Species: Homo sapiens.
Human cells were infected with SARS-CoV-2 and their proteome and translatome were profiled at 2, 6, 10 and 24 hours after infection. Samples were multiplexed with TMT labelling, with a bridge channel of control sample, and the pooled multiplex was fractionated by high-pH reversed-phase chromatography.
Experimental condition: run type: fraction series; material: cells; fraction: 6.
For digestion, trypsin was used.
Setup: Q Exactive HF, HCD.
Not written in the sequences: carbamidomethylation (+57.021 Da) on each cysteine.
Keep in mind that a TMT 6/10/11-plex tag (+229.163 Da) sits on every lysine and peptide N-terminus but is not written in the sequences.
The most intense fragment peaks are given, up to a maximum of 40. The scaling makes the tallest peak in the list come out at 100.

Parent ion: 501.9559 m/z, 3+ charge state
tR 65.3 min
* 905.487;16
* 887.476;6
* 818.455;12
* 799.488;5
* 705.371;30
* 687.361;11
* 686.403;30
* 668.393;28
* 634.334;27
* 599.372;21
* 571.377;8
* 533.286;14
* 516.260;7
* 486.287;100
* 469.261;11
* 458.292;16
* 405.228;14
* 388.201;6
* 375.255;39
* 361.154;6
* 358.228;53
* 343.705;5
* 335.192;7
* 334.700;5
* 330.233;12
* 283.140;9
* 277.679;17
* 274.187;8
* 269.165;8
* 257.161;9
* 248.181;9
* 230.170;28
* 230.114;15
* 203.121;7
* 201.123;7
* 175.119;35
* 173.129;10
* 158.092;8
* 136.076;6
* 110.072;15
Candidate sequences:
1. QQISLATQMVR 0.99
Modified residues: only the fixed ones | Chemical formula: C61[13C]4H115N18[15N]O19S | Calculated mass: 1502.8442 Da | Matched intensity: 81% | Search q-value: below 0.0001 | Species: Homo sapiens | Observed mass: 1502.846 Da | Order not shown by the fragments: none
Peak assignments:
* 486.287 = b2+
* 358.228 = b1+
* 175.119 = y1+
* 686.403 = b4+
* 705.371 = y6+
* 668.393 = b4-H2O+
* 230.170 = intact tag
* 634.334 = y5+
* 599.372 = b3+
* 458.292 = a2+
* 905.487 = y8+
* 230.114 = internal-TQ
* 405.228 = y3+
* 533.286 = y4+
* 818.455 = y7+
* 330.233 = a1+
* 469.261 = b2-NH3+
* 687.361 = y6-H2O+
* 173.129 = internal-IS-CO
* 257.161 = y2-NH3+
* 274.187 = y2+
* 158.092 = y1-NH3+
* 571.377 = a3+
* 201.123 = internal-IS
* 516.260 = y4-NH3+
* 388.201 = y3-NH3+
* 887.476 = y8-H2O+
* 361.154 = internal-TQM
* 799.488 = b5+